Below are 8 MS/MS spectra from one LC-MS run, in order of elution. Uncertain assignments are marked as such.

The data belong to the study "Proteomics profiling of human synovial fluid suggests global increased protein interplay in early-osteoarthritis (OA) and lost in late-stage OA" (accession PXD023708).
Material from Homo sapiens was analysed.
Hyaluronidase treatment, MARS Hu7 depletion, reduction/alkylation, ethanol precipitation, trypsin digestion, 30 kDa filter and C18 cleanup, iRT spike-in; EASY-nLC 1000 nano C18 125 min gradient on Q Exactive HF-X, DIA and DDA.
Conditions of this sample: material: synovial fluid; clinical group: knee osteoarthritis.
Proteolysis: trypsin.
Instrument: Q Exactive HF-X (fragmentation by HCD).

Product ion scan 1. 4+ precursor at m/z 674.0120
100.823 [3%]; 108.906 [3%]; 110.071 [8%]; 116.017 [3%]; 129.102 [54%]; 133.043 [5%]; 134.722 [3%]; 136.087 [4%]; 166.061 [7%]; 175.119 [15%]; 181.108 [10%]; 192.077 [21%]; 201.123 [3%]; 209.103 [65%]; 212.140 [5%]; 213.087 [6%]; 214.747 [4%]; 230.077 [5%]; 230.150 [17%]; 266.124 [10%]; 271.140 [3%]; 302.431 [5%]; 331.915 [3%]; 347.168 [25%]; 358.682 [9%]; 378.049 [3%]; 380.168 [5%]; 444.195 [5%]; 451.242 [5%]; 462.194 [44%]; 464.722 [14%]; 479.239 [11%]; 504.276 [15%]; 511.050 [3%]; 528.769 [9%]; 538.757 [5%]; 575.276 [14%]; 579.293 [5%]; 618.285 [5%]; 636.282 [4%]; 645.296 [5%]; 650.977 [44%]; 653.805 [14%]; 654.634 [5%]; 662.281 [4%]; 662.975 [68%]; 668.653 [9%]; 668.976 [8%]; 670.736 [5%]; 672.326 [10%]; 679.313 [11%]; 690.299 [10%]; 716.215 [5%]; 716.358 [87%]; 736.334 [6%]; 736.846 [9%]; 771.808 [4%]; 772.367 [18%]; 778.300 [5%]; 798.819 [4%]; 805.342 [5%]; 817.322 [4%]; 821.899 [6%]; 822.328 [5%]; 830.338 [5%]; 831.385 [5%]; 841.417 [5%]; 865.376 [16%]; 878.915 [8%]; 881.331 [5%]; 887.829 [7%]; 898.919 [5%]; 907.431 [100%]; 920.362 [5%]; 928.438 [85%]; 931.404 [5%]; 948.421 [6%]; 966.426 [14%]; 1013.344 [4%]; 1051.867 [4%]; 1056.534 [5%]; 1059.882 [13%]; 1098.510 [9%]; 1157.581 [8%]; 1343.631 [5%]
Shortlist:
1. NDDQKDTDQD(-18.01)GRGDAC(+57.02)DDDIDGDR (0.15)
2. NDDQKDTDQDGRGD(-18.01)AC(+57.02)DDDIDGDR (0.15)
The peaks do not settle the modification site.
Neutral mass: 2692.019 Da
Ions assigned (best match): 133.043 is immonium C(cam), 175.119 is y1, 230.077 is b2, 347.168 is y3, 462.194 is y4, 575.276 is y5, 690.299 is y6, 771.808 is b14^2, 798.819 is b15-NH3^2, 805.342 is y7, 817.322 is b7, 881.331 is y16^2, 920.362 is y8, 1059.882 is b19^2

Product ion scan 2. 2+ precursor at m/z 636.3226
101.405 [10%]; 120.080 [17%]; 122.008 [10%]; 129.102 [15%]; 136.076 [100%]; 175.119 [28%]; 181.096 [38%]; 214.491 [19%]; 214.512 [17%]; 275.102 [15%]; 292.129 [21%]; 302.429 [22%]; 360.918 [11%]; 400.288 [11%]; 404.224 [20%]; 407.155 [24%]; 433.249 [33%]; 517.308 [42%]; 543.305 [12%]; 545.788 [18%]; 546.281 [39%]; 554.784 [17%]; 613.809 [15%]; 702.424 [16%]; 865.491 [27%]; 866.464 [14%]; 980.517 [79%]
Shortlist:
1. YQDYK(+57.02)ITQR (0.90)
Error: +0.0 ppm
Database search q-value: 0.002
Neutral mass: 1270.631 Da
Ions assigned: 136.076 is immonium Y, 175.119 is y1, 275.102 is b2-NH3, 292.129 is b2, 404.224 is y3, 407.155 is b3, 433.249 is y6^2, 517.308 is y4, 545.788 is y8-H2O^2, 546.281 is y8-NH3^2, 554.784 is y8^2, 702.424 is y5, 865.491 is y6, 980.517 is y7

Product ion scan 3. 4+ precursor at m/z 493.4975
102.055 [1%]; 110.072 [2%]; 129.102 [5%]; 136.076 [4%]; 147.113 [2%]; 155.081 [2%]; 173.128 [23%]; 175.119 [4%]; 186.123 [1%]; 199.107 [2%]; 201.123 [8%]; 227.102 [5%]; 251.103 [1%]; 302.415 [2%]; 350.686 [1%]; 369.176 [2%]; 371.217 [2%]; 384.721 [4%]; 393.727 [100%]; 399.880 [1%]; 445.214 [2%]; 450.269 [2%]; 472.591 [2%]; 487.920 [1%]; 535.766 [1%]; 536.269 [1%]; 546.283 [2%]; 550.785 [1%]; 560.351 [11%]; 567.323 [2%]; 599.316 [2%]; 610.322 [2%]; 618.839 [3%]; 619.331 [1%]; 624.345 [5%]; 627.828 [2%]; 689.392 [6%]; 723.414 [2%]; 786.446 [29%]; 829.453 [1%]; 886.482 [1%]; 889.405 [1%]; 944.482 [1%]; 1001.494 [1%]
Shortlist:
1. LDKAC(+57.02)EPGVDYVYK(+57.02)TR (0.30)
Neutral mass: 1969.961 Da
Ions assigned: 102.055 is immonium E, 136.076 is immonium Y, 175.119 is y1, 201.123 is a2, 550.785 is y8^2, 624.345 is y4, 627.828 is y10^2, 723.414 is y5, 886.482 is y6, 1001.494 is y7

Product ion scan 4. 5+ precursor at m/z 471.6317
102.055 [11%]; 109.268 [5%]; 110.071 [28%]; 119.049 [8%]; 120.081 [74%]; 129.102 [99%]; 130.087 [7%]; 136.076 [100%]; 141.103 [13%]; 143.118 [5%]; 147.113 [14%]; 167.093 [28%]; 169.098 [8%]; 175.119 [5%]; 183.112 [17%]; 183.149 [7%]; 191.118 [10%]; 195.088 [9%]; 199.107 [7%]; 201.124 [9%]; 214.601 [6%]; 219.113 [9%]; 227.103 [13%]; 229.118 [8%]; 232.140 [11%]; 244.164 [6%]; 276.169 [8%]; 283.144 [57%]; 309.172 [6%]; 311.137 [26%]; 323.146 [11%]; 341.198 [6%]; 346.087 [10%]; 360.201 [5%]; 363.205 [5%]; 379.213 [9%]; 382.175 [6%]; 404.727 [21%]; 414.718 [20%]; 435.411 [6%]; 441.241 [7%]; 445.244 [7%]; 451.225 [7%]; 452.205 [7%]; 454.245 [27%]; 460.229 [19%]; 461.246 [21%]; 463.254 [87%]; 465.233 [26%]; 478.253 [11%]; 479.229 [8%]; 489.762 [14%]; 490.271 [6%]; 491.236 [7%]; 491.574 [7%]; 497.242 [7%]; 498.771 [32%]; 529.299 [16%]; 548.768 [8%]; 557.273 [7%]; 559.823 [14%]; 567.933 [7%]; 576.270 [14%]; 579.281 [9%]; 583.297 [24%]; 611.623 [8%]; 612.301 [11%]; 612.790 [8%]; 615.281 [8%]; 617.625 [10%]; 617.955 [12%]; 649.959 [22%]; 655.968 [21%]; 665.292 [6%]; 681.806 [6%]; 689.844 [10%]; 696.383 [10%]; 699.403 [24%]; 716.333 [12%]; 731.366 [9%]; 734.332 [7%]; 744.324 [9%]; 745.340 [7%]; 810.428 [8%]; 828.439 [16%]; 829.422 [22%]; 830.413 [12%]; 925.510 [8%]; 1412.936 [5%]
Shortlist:
1. FKLDDDLEHQGGH(+57.02)VLDHGHK (0.45)
2. FKLDDDLEH(+57.02)QGGHVLDHGHK (0.15)
3. FKLDDDLEHQGGHVLD(+57.02)HGHK (0.05)
The peaks do not settle the modification site.
Neutral mass: 2353.122 Da
Ions assigned (best match): 102.055 is immonium E, 110.071 is immonium H, 120.081 is immonium F, 129.102 is y1-H2O, 130.087 is y1-NH3, 147.113 is y1, 276.169 is b2, 323.146 is internal-HQG, 341.198 is y3, 346.087 is internal-DDD, 460.229 is y12^3, 478.253 is y4, 548.768 is y10-NH3^2, 557.273 is b9^2, 579.281 is y15^3, 612.301 is y11-H2O^2, 612.790 is b10-NH3^2, 617.625 is y16^3, 617.955 is y16^3 isotope, 655.968 is y17^3, 689.844 is y12^2, 716.333 is b6-H2O, 734.332 is b6, 829.422 is b7-H2O

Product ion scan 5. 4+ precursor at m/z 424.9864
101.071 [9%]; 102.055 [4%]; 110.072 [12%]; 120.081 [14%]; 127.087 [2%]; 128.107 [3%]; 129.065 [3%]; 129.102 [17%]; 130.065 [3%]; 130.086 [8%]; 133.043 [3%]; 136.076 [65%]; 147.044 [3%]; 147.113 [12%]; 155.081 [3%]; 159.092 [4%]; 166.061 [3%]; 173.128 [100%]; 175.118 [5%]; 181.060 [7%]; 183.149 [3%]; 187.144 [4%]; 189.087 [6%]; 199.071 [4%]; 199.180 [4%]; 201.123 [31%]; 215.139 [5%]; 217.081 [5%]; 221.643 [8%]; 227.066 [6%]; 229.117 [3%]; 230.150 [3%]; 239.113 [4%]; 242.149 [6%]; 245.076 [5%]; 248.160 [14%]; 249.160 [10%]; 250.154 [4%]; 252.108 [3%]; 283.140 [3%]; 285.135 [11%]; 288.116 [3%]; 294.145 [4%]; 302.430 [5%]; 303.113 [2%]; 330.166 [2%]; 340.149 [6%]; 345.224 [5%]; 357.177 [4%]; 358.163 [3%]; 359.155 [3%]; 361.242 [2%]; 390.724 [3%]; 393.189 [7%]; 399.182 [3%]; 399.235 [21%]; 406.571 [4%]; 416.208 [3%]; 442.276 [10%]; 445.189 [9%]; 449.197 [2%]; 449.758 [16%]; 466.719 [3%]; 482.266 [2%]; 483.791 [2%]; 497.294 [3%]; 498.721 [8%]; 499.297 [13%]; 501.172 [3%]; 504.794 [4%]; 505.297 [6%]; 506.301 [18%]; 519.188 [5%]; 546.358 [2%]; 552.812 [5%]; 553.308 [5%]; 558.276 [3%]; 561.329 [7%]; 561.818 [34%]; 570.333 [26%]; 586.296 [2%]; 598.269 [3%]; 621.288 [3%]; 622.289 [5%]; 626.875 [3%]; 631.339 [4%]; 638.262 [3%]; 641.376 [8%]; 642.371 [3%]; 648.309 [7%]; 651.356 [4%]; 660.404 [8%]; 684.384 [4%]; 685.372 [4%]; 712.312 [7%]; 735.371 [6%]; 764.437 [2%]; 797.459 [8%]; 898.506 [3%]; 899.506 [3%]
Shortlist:
1. SLEDLQLTHNK(+57.02)ITK (0.90)
Error: +0.6 ppm
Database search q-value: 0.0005
Neutral mass: 1695.916 Da
Ions assigned: 101.071 is immonium Q, 102.055 is immonium E, 110.072 is immonium H, 129.102 is y1-H2O, 130.086 is y1-NH3, 147.113 is y1, 173.128 is a2, 187.144 is internal-LT-CO, 201.123 is b2, 215.139 is internal-LT, 217.081 is internal-ED-CO, 227.066 is internal-ED-H2O, 229.117 is internal-DL, 230.150 is y2-H2O, 239.113 is internal-TH, 242.149 is internal-LQ, 245.076 is internal-ED, 248.160 is y2, 252.108 is internal-HN, 330.166 is b3, 340.149 is internal-LED-H2O, 357.177 is internal-DLQ, 358.163 is internal-LED, 361.242 is y3, 390.724 is y6-NH3^2, 399.235 is y6^2, 445.189 is b4, 449.758 is y7^2, 497.294 is y8-H2O^2, 506.301 is y8^2, 546.358 is y4, 558.276 is b5, 561.329 is y9-H2O^2, 561.818 is y9-NH3^2, 570.333 is y9^2, 626.875 is y10^2, 660.404 is y5, 684.384 is y11^2, 797.459 is y6, 898.506 is y7, 899.506 is y7 isotope

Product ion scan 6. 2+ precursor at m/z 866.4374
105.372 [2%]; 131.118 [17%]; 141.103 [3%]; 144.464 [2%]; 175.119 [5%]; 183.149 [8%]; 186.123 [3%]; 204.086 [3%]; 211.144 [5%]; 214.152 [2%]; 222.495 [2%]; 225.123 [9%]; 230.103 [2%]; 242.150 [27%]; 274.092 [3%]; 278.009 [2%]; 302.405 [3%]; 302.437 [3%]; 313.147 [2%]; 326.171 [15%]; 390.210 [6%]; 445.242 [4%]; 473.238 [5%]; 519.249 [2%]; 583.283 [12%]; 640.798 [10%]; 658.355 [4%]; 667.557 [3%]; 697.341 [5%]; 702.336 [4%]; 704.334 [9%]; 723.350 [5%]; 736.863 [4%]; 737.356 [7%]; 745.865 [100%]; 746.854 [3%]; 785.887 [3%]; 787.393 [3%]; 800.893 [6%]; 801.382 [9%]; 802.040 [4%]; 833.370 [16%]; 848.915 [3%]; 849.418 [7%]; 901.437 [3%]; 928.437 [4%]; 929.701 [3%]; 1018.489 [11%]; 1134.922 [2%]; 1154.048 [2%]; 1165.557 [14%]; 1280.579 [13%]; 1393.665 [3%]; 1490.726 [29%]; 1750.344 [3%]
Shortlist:
1. LQPLDFK(+57.02)ENAEQSR (0.75)
Neutral mass: 1730.860 Da
Ions assigned: 175.119 is y1, 183.149 is internal-PL-CO, 211.144 is internal-PL, 214.152 is a2, 225.123 is b2-NH3, 242.150 is b2, 326.171 is internal-PLD, 390.210 is y3, 473.238 is internal-PLDF, 519.249 is y4, 583.283 is y9^2, 640.798 is y10^2, 658.355 is internal-PLDFK(+57.02), 697.341 is y11^2, 704.334 is y6, 736.863 is y12-H2O^2, 737.356 is y12-NH3^2, 745.865 is y12^2, 787.393 is internal-PLDFK(+57.02)E, 800.893 is y13-H2O^2, 801.382 is y13-NH3^2, 833.370 is y7, 1018.489 is y8, 1165.557 is y9, 1280.579 is y10, 1393.665 is y11, 1490.726 is y12

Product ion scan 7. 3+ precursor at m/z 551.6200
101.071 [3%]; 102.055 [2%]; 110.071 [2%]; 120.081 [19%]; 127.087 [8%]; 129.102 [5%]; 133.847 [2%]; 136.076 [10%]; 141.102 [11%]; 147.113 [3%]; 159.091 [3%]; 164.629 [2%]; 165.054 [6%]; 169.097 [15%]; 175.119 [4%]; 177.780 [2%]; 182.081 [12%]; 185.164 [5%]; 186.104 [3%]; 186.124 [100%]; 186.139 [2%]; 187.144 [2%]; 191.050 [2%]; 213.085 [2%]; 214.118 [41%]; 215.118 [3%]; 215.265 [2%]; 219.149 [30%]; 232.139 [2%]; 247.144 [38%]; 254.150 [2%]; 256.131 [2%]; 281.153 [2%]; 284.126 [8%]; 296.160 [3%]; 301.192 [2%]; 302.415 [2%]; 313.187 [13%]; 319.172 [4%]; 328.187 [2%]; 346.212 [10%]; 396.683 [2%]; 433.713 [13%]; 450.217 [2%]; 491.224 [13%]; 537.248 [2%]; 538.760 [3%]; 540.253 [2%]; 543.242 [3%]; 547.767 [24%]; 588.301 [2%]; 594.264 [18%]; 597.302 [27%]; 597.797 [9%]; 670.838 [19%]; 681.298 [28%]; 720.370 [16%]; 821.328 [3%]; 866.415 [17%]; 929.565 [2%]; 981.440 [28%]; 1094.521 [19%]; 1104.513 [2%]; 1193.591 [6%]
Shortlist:
1. NVVFVIDK(+57.02)SGSMSGR (0.90)
Error: +1.8 ppm
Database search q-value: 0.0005
Neutral mass: 1651.838 Da
Ions assigned: 120.081 is immonium F, 175.119 is y1, 186.124 is a2, 214.118 is b2, 219.149 is internal-VF-CO, 232.139 is y2, 247.144 is internal-VF, 296.160 is b3-NH3, 313.187 is b3, 319.172 is y3, 328.187 is internal-VID, 346.212 is internal-VVF, 433.713 is y8^2, 450.217 is y4, 491.224 is y9^2, 537.248 is y5, 538.760 is y10-H2O^2, 547.767 is y10^2, 588.301 is y11-H2O^2, 594.264 is y6, 597.302 is y11^2, 670.838 is y12^2, 681.298 is y7, 720.370 is y13^2, 866.415 is y8, 981.440 is y9, 1094.521 is y10, 1193.591 is y11

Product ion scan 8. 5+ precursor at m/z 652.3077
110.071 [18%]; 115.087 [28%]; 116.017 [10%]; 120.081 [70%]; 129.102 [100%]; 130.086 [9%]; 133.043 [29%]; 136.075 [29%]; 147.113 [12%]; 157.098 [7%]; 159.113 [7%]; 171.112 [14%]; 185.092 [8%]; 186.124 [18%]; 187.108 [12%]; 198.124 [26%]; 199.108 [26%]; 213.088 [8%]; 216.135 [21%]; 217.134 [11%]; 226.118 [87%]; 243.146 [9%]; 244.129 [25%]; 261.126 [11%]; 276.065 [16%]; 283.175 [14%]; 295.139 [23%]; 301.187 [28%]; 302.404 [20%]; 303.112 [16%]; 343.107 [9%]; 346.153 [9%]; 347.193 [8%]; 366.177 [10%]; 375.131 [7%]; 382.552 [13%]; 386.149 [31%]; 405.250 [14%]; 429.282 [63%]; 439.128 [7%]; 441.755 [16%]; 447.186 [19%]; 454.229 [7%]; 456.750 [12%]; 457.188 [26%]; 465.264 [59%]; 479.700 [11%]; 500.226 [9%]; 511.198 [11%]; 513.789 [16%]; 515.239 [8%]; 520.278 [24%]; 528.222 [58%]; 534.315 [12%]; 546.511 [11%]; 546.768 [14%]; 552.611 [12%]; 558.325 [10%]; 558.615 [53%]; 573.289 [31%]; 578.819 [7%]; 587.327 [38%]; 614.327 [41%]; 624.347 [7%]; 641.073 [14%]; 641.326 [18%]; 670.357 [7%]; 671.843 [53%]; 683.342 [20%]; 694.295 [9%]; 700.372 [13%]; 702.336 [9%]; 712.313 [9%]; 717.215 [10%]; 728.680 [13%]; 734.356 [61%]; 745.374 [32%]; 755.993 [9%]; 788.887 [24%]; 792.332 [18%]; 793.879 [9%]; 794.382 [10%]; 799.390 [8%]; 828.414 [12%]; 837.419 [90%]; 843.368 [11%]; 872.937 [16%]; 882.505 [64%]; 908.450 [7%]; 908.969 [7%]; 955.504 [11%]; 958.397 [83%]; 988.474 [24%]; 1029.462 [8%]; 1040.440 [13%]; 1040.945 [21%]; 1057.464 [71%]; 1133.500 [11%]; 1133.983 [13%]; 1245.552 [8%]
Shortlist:
1. KLYDYC(+57.02)DVPQC(+57.02)AAPSFDC(+57.02)GKPQVEPK(+57.02)K (0.70)
2. KLYDYC(+57.02)DVPQC(+57.02)AAPSFDC(+57.02)GKPQVEPKK(+57.02) (0.05)
The peaks do not settle the modification site.
Neutral mass: 3256.502 Da
Ions assigned (best match): 120.081 is immonium F, 129.102 is y1-H2O, 130.086 is y1-NH3, 133.043 is immonium C(cam), 136.075 is immonium Y, 147.113 is y1, 157.098 is internal-PS-CO, 185.092 is internal-PS, 186.124 is internal-GK, 198.124 is internal-PQ-CO, 226.118 is internal-PQ, 276.065 is internal-C(+57.02)D, 283.175 is internal-PK(+57.02), 303.112 is internal-C(+57.02)AA, 346.153 is internal-C(+57.02)GK, 375.131 is internal-C(+57.02)DV, 386.149 is internal-PQC(+57.02), 405.250 is b3, 429.282 is y3, 439.128 is internal-DYC(+57.02), 441.755 is y7^2, 447.186 is internal-PSFD, 454.229 is internal-PQVE, 457.188 is internal-PQC(+57.02)A, 479.700 is b7^2, 520.278 is b4, 528.222 is internal-PQC(+57.02)AA, 534.315 is y9^2, 558.325 is y4, 558.615 is y14^3, 614.327 is y10^2, 671.843 is y11^2, 683.342 is b5, 734.356 is y19^3, 745.374 is y12^2, 788.887 is y13^2, 828.414 is y14-H2O^2, 837.419 is y14^2, 843.368 is b6, 872.937 is y15^2, 882.505 is y7, 908.450 is y16^2, 958.397 is b7, 988.474 is y17^2, 1040.440 is b8-NH3, 1057.464 is b8